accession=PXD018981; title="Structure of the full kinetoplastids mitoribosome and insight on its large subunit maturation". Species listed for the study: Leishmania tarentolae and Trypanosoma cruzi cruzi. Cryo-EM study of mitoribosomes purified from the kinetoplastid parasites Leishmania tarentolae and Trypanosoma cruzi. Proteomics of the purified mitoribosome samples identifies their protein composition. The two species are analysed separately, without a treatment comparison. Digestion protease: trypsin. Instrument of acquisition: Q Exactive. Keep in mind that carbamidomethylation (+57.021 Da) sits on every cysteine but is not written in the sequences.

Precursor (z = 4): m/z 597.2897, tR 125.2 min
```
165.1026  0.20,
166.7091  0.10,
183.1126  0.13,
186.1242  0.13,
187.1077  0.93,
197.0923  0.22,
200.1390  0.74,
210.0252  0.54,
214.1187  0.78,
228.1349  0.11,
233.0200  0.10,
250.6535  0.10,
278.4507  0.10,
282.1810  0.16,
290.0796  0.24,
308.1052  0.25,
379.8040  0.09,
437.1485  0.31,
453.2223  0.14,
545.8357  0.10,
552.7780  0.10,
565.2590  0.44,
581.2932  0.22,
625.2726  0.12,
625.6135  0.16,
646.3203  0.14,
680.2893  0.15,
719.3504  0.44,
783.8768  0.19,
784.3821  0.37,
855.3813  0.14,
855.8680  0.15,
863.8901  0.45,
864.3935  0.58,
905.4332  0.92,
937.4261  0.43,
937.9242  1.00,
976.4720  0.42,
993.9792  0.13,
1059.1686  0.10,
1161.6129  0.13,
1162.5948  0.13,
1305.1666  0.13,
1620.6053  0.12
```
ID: SVVNIFCEFEGKAPKDQMMR 99%
Mods: only the fixed ones | Elemental formula: C103H164N28O31S3 | Calculated mass: 2385.1279 Da | Precursor mass error: +0.7 ppm | Matched intensity: 66% | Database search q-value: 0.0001 | Order not shown by the fragments: S1-V2, V3-N4, F9-E10, P14-K15, Q17-R20
Marked peaks: 565.26: y4; 680.29: y5; 905.43: y7; 453.22: y7²⁺; 976.47: y8; 552.78: y9²⁺; 581.29: y10²⁺; 719.35: y12²⁺; 783.88: y13²⁺; 863.89: y14²⁺; 937.43: y15²⁺; 625.27: y15³⁺; 993.98: y16²⁺; 187.11: b2; 855.38: y14-NH3²⁺; 186.12: internal GK; 200.14: internal KA; 214.12: internal VN; 228.13: internal NI; 290.08: internal CE; 308.11: internal FC; 437.15: internal FCE; 864.39: y14²⁺ iso1